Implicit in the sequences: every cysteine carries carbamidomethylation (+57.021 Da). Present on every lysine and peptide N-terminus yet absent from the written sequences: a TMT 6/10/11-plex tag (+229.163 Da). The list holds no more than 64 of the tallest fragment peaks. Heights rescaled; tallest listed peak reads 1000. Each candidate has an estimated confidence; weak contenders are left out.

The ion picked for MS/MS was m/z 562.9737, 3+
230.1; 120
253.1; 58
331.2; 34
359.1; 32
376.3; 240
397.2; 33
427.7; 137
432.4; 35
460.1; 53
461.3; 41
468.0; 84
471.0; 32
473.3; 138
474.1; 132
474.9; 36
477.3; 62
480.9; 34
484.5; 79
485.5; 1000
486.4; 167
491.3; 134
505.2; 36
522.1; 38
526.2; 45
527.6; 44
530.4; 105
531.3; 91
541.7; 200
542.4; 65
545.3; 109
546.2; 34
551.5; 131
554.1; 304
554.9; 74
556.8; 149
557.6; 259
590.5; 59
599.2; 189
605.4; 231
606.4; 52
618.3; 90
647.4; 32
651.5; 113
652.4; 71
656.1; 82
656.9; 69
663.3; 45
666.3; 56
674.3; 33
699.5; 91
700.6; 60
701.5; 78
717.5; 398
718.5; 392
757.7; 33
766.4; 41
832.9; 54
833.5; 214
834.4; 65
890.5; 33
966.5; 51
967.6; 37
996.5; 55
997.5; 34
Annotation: {"y1 +K": 376.3, "y2 +D": 491.3, "y3 +N": 605.4, "y4 +L": 718.5, "y5 +D": 833.5, "b4": 618.3, "b5 +V": 717.5, "b6(2+) +H": 427.7, "b7(2+) +D": 485.5, "b8(2+) +L": 541.7, "b9(2+) +N": 599.2, "y2-18": 473.3, "y4-17": 701.5, "b5-18": 699.5, "a1": 331.2, "y10-18(2+) or b10(2+)": 656.1, "y3 13C": 606.4, "y5 13C": 834.4}
Sequence: EATSVHDLNDK
Assignment confidence: 99%
Runners-up: -
Calculated mass: 1685.8990 Da
Mass error: +0.2 ppm
Explained intensity: 53%
Bond coverage: 7 of 10
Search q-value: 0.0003
From protein: Liprin-alpha-1 (PPFIA1, Q13136)
Observed mass: 1685.899 Da

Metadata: Sample organism: Homo sapiens. Protease used: trypsin. Fragmentation was carried out by CID, with Orbitrap Fusion as the instrument. Low-resolution MS/MS; allow 0.5 m/z on fragment masses.